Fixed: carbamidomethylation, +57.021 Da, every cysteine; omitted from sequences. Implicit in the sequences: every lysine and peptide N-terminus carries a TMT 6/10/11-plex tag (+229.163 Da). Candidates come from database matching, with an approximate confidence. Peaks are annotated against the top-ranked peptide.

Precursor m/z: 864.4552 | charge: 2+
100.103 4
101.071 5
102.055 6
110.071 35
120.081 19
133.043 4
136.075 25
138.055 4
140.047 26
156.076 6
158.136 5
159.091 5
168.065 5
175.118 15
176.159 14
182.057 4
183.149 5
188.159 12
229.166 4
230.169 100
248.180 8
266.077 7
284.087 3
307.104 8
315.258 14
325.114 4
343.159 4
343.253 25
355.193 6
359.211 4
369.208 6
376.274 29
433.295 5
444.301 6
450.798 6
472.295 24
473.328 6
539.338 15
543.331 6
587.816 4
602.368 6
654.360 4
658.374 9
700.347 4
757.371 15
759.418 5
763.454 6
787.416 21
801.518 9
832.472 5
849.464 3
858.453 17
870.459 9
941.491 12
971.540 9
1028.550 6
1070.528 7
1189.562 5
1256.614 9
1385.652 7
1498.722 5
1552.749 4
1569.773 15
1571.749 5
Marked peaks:
m/z 376.27: y1
m/z 539.34: y2
m/z 654.36: y3
m/z 1385.65: y9
m/z 343.25: b1
m/z 543.33: b3
m/z 1189.56: b8
m/z 315.26: a1
m/z 102.06: immonium E
m/z 136.08: immonium Y
m/z 159.09: immonium W
m/z 230.17: tag ion
Match: LAEVWMDDYK
Match probability: 75%
Other contenders: LEAVWMDDYK 20%
Measured neutral mass: 1726.896 Da

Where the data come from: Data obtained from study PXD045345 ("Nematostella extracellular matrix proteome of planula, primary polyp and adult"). The sample is from Nematostella vectensis. The proteins underwent trypsin digestion. Source instrument: Q Exactive.